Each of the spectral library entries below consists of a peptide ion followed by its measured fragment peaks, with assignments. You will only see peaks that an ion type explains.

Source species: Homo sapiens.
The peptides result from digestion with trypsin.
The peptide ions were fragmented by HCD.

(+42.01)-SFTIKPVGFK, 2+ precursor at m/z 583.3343
120.080 88 Imm-F
129.102 42 y(1)-H2O
130.050 5 b(1)
130.086 20 y(1)-NH3
147.113 46 y(1)
169.133 7 int PV-CO
187.144 22 int TI-CO
197.128 7 int PV
215.139 12 int TI
249.123 8 a(2)
254.149 9 int PVG
259.107 31 b(2)-H2O
277.118 11 b(2)
294.181 9 y(2)
350.170 5 a(3)
351.202 24 y(3)
360.155 28 b(3)-H2O
378.165 15 b(3)
382.245 6 int KPVG
401.218 11 int PVGF
445.277 10 y(8)(2+)
450.271 10 y(4)
473.236 8 b(4)-H2O
518.812 7 y(9)(2+)
547.323 100 y(5)
574.327 6 precursor-H2O(2+)
675.417 40 y(6)
788.501 22 y(7)
889.549 21 y(8)
Chance of being right: 0.99